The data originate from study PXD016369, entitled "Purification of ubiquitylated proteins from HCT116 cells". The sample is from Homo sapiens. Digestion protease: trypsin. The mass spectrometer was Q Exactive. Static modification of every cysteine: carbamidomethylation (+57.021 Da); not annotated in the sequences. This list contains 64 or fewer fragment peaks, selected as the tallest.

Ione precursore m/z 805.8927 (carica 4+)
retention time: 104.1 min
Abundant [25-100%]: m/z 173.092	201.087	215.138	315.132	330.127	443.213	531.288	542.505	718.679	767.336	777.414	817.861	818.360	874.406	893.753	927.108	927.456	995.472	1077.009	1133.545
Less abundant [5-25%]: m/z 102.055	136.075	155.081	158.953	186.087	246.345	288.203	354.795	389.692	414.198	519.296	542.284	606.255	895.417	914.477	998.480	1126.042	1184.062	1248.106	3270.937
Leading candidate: AEELVGQEVLYK(+114.04)LTSENCEHFVNELR
Reliability: 0.99
Other possibilities: none close
Formula: C139H218N38O48S
Monoisotopic mass: 3219.5506 Da
Precursor error: -2.8 ppm
Matched intensity: 70%
Protein match: Phospholipase A and acyltransferase 3 (PLAAT3, P53816)
Residues: 96-121
Fragment annotation:
- 288.20: y2
- 531.29: y4
- 777.41: y6
- 914.48: y7
- 767.34: y12²⁺
- 817.86: y13²⁺
- 874.41: y14²⁺
- 995.47: y15²⁺
- 1077.01: y16²⁺
- 1133.55: y17²⁺
- 893.75: y21³⁺
- 201.09: b2
- 330.13: b3
- 443.21: b4
- 542.28: b5
- 173.09: a2
- 186.09: GQ internal
- 215.14: LT internal
- 414.20: VGQE internal
- 102.06: immonium E
- 136.08: immonium Y
- 818.36: y13²⁺ M+1